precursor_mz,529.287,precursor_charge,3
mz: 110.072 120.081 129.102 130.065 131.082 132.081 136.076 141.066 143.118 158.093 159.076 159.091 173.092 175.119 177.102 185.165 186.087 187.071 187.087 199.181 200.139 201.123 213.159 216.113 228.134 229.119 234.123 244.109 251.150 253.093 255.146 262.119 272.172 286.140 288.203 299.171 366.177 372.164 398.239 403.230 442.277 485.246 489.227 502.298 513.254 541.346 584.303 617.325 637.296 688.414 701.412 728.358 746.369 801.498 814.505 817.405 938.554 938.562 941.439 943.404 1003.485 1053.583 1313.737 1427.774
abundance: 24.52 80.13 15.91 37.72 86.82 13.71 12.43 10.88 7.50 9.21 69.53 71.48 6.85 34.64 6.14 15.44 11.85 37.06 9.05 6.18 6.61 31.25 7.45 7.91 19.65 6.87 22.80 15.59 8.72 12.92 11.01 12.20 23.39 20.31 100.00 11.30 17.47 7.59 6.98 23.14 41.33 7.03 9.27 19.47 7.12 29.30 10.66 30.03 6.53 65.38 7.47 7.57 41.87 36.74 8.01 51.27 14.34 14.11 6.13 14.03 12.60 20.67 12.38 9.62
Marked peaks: 175.119 -> y1 | 272.172 -> y2 | 442.277 -> y4 | 541.346 -> y5 | 688.414 -> y6 | 801.498 -> y7 | 938.554 -> y8 | 1053.583 -> y9 | 1313.737 -> y11 | 1427.774 -> y12 | 159.076 -> b2 | 158.093 -> y1-17 | 255.146 -> y2-17 | 141.066 -> b2-18 | 131.082 -> a2 | 186.087 -> int AN | 201.123 -> int LD-28 | 229.119 -> int LD | 234.123 -> int NF-28 | 251.150 -> int HL | 253.093 -> int DH | 262.119 -> int NF | 366.177 -> int LDH | 110.072 -> immonium H | 120.081 -> immonium F
Best match: SANFLDHLFVGIPR
Match probability: 99%
Molecular formula: C74H112N20O19; Intensity explained: 49%; Bond coverage: 10 of 13; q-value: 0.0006; Source protein: T-cell immunomodulatory protein (Itfg1, Q99KW9); Position in protein: 506-519; Observed mass: 1584.839 Da; Residues the ladder does not order: S1-A2, F4-L5, G11-I12

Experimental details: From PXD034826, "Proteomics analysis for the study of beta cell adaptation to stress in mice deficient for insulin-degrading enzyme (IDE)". Species: Mus musculus. Protease for the digest: trypsin. The instrument in this experiment was timsTOF. Peaks come from MaxQuant's processed lists, in which most multiply charged fragments are given as 1+.